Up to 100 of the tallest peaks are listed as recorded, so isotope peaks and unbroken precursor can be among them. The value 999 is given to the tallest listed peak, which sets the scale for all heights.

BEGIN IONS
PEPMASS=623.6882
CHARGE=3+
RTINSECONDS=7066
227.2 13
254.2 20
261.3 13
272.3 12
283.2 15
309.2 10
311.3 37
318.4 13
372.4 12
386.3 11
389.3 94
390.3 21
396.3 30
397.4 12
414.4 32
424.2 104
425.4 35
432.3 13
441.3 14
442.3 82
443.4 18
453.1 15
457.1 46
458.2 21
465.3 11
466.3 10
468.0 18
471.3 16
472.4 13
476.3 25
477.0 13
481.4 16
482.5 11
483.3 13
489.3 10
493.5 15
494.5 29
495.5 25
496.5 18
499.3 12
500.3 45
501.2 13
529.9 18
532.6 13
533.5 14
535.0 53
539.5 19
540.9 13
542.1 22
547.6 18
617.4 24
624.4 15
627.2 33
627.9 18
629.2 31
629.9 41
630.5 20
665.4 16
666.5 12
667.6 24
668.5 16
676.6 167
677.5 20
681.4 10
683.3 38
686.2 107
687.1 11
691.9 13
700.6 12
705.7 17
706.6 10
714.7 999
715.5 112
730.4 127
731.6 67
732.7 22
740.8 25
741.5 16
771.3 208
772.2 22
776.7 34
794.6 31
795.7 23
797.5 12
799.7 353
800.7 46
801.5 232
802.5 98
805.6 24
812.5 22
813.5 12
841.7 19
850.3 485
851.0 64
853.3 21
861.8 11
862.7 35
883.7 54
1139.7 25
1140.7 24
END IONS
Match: GLTGLGLAEAK(cam)ALVEAGNK
Probability: 0.85
Modified residues: carbamidomethylation on K11
Error: +3.2 ppm
Intensity explained: 69%
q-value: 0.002
Precursor neutral mass: 1868.043 Da
Residues the ladder does not order: G1-L2, L7-E9, A10-K11, G17-K19
Interpreted peaks:
| m/z | ion |
|---|---|
| 389.3 | y4 |
| 617.4 | y6 |
| 730.4 | y7 |
| 801.5 | y8 |
| 686.2 | y13++ |
| 714.7 | y14++ |
| 771.3 | y15++ |
| 799.7 | y16++ |
| 850.3 | y17++ |
| 442.3 | b5 |
| 812.5 | b9 |
| 535.0 | b11++ |
| 1139.7 | b12 |
| 676.6 | b14++ |
| 776.7 | b16++ |
| 500.3 | y5-H2O |
| 311.3 | b4-H2O |
| 424.2 | b5-H2O |
| 390.3 | y4 isotope |
| 425.4 | b5-H2O isotope |
| 443.4 | b5 isotope |
| 501.2 | y5-H2O isotope |
| 731.6 | y7 isotope |
| 802.5 | y8 isotope |
| 813.5 | b9 isotope |

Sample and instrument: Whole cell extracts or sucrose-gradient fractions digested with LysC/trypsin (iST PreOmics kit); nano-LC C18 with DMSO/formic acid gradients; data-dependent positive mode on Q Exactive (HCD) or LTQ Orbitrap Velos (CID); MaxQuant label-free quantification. Recorded for this sample: organism: Bdellovibrio bacteriovorus; material: cells; extract: sucrose gradient top fraction (soluble cytosolic proteins); method: LTQ Orbitrap Velos, CID, 120 min stepped gradient. Cleavage enzyme: trypsin. The method of fragmentation was CID. Low-resolution MS/MS; allow 0.5 m/z on fragment masses.